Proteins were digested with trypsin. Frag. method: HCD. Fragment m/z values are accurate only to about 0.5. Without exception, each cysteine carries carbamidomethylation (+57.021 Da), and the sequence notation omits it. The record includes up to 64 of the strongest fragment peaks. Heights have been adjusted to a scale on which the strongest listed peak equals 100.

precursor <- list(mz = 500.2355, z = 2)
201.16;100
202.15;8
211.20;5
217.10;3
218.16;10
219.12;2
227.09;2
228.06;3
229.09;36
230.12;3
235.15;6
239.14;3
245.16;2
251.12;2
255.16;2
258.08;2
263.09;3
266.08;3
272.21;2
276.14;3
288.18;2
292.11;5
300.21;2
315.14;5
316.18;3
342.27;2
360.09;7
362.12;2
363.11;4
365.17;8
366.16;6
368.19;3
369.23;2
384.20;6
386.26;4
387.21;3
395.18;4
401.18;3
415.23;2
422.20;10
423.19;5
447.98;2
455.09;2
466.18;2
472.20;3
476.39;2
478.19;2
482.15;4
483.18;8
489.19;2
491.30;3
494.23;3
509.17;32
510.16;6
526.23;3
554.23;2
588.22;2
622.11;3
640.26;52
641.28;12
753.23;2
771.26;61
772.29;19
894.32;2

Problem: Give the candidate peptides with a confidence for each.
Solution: DLMMSGFAK
ID confidence: almost certain, 99%

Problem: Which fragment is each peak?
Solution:
  201.16 a2
  771.26 y7
  640.26 y6
  229.09 b2
  509.17 y5
  772.29 y7 M+1
  641.28 y6 M+1
  218.16 y2
  422.20 y4
  365.17 y3
  360.09 b3
  510.16 y5 M+1

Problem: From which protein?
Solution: 2-oxoisovalerate dehydrogenase subunit alpha (bfmBAA, P37940), residues 88 to 96.